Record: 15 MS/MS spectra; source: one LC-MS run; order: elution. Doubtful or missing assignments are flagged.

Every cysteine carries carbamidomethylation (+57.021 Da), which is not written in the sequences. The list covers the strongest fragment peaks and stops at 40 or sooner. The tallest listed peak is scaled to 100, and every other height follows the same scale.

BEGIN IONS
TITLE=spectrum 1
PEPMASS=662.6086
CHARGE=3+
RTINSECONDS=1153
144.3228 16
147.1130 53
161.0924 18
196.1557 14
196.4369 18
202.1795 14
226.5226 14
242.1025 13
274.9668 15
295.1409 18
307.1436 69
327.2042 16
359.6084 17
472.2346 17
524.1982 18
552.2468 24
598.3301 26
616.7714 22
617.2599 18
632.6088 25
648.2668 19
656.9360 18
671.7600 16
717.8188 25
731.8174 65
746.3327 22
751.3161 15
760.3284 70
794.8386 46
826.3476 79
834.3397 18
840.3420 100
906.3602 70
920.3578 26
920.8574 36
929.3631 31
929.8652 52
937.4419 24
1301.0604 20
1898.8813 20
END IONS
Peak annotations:
y1: 147.11
y2: 307.14
y4: 524.20
b8^2: 472.23
b9^2: 552.25
b10^2: 616.77
b12^2: 731.82
b13^2: 760.33
b14^2: 840.34
b15^2: 920.36
y13-NH3^2: 834.34
b13-H2O^2: 751.32
p-NH3^3: 656.94
b15^2 M+1: 920.86
Interpretation: (+42.01)-ASTEARRECETEGCCK - high

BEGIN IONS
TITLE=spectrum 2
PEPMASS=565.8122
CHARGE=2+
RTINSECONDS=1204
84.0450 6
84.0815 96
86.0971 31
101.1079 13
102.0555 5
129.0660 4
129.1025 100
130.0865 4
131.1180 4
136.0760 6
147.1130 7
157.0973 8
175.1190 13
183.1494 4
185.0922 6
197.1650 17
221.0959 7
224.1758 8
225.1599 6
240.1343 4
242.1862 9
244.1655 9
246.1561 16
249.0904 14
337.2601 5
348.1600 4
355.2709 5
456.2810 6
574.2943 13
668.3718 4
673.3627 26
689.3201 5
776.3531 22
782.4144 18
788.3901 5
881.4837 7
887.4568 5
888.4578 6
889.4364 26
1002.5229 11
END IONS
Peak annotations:
y1: 175.12
y2: 246.16
y5: 574.29
y6: 689.32
y7: 776.35
y8: 889.44
y9: 1002.52
b2: 242.19
b3: 355.27
b2-H2O: 224.18
b2-NH3: 225.16
b3-H2O: 337.26
a1: 101.11
immonium E-H2O: 84.05
immonium K-NH3: 84.08
immonium L/I: 86.10
immonium E: 102.06
Interpretation: KLLSDQAEAR - very high
Apparently also in the isolation window: KLVDPTTAQR, 2+, precursor 564.82. Ions: b4 456.28, y6 673.36, y7 788.39, y8 887.46

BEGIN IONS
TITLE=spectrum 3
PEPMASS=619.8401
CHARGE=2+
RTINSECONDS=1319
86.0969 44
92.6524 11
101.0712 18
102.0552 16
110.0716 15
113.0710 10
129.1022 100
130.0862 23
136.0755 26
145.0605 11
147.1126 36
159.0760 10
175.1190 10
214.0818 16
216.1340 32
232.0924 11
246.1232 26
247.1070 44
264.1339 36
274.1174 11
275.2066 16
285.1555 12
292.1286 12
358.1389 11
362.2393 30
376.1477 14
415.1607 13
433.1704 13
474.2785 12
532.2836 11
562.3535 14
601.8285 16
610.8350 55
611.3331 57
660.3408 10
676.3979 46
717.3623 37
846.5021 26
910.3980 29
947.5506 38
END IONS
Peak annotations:
y1: 147.11
y2: 275.21
y3: 362.24
y5: 562.35
y6: 676.40
y8: 846.50
y9: 947.55
y9^2: 474.28
b2: 292.13
y1-H2O: 129.10
y1-NH3: 130.09
b2-H2O: 274.12
b3-NH3: 376.15
b4-NH3: 433.17
a1: 101.07
a2: 264.13
p-H2O^2: 610.84
internal-TG: 159.08
internal-SK: 216.13
internal-GIN: 285.16
immonium L/I: 86.10
immonium Y: 136.08
p-H2O^2 M+1: 611.33
Interpretation: QYTGINSISKK - very high

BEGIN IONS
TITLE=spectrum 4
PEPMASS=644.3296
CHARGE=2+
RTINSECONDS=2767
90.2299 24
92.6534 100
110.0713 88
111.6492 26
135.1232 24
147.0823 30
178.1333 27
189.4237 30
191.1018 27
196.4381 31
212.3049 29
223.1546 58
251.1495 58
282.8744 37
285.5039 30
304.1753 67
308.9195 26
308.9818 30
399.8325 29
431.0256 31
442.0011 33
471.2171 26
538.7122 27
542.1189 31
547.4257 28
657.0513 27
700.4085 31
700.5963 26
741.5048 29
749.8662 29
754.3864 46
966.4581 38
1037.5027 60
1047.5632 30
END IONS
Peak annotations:
y6: 754.39
y8: 966.46
y9: 1037.50
b2: 251.15
b3-H2O: 304.18
a2: 223.15
immonium H: 110.07
Interpretation: HLAPDGYYVPR - high

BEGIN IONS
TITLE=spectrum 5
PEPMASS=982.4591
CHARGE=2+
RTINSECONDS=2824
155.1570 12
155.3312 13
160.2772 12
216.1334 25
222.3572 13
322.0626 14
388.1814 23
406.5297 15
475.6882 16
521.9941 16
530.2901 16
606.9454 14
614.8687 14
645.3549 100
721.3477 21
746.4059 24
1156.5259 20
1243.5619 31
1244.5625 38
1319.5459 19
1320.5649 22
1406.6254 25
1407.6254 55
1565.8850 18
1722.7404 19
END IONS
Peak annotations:
y6: 645.35
y7: 746.41
y10: 1156.53
y11: 1243.56
y12: 1406.63
b2: 216.13
b4: 388.18
b7: 721.35
b12: 1319.55
y5-H2O: 530.29
y11 M+1: 1244.56
Interpretation: SKGDGLYSCSYTPNSSLK - high

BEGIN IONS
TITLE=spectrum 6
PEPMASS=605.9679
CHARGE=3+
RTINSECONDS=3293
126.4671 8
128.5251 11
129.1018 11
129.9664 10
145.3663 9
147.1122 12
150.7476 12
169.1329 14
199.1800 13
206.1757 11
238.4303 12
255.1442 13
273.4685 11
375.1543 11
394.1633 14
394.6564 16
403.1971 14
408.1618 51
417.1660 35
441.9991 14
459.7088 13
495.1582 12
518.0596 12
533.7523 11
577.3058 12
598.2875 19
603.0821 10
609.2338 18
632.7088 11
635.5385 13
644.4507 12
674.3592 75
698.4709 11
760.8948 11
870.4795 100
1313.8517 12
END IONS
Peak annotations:
y5: 577.31
y6: 674.36
y8: 870.48
b5: 609.23
b7^2: 417.17
y2-NH3: 255.14
b7-H2O^2: 408.16
internal-PSAF: 403.20
Interpretation: HDNQNHSLPVPSAFPR - high

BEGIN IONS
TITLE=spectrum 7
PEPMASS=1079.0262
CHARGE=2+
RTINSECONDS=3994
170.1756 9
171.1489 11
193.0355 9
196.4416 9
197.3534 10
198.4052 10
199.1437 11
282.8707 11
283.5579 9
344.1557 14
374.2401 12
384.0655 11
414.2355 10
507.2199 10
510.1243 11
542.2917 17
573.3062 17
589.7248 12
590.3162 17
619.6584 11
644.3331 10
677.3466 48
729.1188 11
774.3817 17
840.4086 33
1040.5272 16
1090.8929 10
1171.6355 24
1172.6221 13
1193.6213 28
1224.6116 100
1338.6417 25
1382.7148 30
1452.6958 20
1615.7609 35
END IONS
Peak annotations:
y3: 374.24
y5: 590.32
y6: 677.35
y7: 840.41
y9: 1040.53
y11: 1224.61
y13: 1452.70
y14: 1615.76
b2: 199.14
b4: 414.24
b5: 542.29
a2: 171.15
internal-TNQ: 344.16
internal-TNQY: 507.22
Interpretation: VVTNQYNNPSSLYSSENIK - very high

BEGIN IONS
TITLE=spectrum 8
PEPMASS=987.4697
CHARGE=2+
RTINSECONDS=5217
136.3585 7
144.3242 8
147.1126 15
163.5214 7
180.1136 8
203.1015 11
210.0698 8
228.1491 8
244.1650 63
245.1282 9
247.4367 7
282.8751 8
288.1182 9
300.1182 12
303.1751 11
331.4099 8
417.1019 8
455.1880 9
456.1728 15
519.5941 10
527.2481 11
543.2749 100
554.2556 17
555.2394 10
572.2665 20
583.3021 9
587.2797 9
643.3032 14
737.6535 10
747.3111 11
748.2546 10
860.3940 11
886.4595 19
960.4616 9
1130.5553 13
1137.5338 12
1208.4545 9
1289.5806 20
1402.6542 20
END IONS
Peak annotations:
y1: 147.11
y2: 244.17
y5: 543.27
y8: 886.46
y12: 1289.58
y13: 1402.65
b3: 288.12
b6: 572.27
b5-H2O: 455.19
b5-NH3: 456.17
b6-H2O: 554.26
b6-NH3: 555.24
a2: 203.10
internal-PF: 245.13
internal-PSD: 300.12
internal-PFVPSD: 643.30
Interpretation: TEGANVLCGGEPFVPSDPK - high

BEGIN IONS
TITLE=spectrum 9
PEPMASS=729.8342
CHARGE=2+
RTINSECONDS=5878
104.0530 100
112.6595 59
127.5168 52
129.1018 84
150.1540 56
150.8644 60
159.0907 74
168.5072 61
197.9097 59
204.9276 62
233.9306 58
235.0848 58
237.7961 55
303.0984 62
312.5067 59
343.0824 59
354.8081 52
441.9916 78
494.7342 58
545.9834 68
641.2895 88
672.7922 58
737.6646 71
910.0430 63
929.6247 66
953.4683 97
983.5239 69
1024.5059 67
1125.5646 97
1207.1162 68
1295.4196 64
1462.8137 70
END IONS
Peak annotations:
y5: 641.29
y8: 953.47
y9: 1024.51
y10: 1125.56
y1-H2O: 129.10
immonium M: 104.05
Interpretation: MSDTAAQLESFMK - high

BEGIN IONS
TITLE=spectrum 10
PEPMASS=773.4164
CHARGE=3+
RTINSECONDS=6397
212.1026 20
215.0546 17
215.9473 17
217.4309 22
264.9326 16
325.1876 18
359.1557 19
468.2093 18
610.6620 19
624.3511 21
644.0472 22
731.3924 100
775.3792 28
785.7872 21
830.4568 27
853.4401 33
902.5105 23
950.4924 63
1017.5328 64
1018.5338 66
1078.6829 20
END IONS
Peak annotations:
y7: 731.39
y8: 830.46
b7: 902.51
b8: 1017.53
internal-TQE: 359.16
b8 M+1: 1018.53
Interpretation: LRLYLDQDLTQEVPVDSSVK - low

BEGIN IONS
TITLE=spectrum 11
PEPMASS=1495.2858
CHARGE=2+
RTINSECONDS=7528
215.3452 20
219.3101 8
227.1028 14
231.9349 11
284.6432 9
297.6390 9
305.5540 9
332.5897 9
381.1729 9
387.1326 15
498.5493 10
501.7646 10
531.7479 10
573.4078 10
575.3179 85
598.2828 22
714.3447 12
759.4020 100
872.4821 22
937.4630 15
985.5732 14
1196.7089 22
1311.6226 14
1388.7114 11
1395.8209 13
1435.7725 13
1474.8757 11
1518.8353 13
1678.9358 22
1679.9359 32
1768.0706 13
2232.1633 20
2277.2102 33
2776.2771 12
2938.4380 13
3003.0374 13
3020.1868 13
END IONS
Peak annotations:
y5: 575.32
y7: 759.40
y8: 872.48
y9: 985.57
y13: 1395.82
y16: 1678.94
b6: 714.34
b12: 1311.62
internal-PE: 227.10
internal-CPE: 387.13
internal-PKDDAA: 598.28
y16 M+1: 1679.94
Interpretation: TLCPELPKDDAAPADLSPILLPSPPAYK - high

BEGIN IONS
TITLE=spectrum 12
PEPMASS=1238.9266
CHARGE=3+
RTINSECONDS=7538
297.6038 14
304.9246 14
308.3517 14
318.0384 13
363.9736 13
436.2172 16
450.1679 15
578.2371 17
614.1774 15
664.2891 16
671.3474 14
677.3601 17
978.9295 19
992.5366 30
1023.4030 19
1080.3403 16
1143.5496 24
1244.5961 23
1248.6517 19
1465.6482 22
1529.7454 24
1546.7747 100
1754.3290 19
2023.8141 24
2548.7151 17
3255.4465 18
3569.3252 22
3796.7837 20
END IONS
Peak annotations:
y10: 992.54
y13: 1248.65
y16: 1546.77
b9: 1143.55
b10: 1244.60
y16-NH3: 1529.75
Interpretation: QLERDLCEVTGYDNISFQPNSGAQGEYAGLAAIK - low

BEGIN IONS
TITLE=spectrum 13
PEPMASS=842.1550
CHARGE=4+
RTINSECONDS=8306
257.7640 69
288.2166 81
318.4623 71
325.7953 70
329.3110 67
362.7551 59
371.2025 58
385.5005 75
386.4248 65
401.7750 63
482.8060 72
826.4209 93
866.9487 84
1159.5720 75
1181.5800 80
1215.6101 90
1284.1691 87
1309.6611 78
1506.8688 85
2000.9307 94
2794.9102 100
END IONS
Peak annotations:
y3: 371.20
y12: 1309.66
b8: 826.42
b11: 1159.57
Interpretation: GYIANLGHGLYPDMDPENVGAFVEAVHQHSK - low

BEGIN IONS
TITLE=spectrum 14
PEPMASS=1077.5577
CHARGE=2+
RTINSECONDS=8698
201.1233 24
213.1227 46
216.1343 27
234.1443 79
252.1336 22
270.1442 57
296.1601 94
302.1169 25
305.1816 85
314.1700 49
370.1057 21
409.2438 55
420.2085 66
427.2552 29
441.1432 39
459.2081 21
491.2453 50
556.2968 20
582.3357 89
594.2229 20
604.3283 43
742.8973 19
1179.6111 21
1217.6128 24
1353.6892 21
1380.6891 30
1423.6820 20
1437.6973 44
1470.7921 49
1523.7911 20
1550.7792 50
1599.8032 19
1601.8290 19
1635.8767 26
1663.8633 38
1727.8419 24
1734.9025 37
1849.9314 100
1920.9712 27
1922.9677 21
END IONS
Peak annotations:
y2: 234.14
y3: 305.18
y4: 420.21
y5: 491.25
y6: 604.33
y15: 1727.84
b2: 213.12
b3: 314.17
b4: 427.26
b5: 556.30
b10: 1217.61
b12: 1437.70
b13: 1550.78
b14: 1663.86
b15: 1734.90
b16: 1849.93
b17: 1920.97
y2-H2O: 216.13
b3-H2O: 296.16
b4-H2O: 409.24
a14: 1635.88
internal-VT: 201.12
internal-TIED: 459.21
Interpretation: (+42.01)-AVTIEDLYRNYGLLADASK - very high

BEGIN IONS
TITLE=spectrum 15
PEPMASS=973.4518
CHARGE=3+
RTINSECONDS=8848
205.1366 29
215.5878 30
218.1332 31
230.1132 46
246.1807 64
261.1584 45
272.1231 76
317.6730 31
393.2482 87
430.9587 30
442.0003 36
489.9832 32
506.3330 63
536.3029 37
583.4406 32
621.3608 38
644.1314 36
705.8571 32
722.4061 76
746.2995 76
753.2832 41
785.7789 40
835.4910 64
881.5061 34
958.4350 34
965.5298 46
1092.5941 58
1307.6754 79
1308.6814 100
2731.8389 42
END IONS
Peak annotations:
y2: 246.18
y3: 393.25
y4: 506.33
y5: 621.36
y6: 722.41
y7: 835.49
y9: 1092.59
y11: 1307.68
b3: 272.12
b7: 746.30
internal-TQ: 230.11
internal-LF: 261.16
y11 M+1: 1308.68
Interpretation: AAEMEDVITQMDNYSQQELTDLFVK - high

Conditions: Organism(s): Sparus aurata. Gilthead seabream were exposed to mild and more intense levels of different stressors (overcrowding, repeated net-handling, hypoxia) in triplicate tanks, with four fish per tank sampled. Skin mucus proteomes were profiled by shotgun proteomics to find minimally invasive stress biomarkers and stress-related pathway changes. The sample: material: skin mucus; treatment: hypoxia. Cleavage enzyme: trypsin. Tandem mass spectra were obtained on Q Exactive.